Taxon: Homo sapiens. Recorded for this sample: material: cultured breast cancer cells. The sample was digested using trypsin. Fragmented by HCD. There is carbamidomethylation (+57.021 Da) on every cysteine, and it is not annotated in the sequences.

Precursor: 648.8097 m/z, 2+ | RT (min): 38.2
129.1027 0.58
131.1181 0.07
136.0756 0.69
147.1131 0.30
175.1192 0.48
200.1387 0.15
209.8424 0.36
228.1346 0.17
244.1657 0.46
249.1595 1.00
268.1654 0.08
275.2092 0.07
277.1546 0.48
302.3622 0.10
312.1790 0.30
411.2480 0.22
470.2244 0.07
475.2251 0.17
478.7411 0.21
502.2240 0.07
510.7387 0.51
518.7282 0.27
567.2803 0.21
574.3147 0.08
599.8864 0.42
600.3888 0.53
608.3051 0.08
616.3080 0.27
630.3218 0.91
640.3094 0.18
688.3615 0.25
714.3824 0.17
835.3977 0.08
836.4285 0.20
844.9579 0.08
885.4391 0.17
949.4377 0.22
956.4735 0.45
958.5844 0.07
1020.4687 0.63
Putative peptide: YLANM[Oxidation]NYVHR [high, 99%]
Molecular formula: C57H85N17O16S; Precursor error: -2.5 ppm; Intensity explained: 54%; Bond coverage: 9 of 9; Organism: Homo sapiens; Neutral mass: 1295.605 Da; Order not shown by the fragments: none
Assignments:
mz,ion
175.1192,y_1
312.1790,y_2
411.2480,y_3
574.3147,y_4
688.3615,y_5
835.3977,y_6
949.4377,y_7
475.2251,y_7++
1020.4687,y_8
510.7387,y_8++
567.2803,y_9++
277.1546,b_2
885.4391,y_7-CH4SO
956.4735,y_8-CH4SO
478.7411,y_8-CH4SO++
502.2240,y_8-NH3++
249.1595,a_2
640.3094,prec-NH3++
136.0756,Imm-Y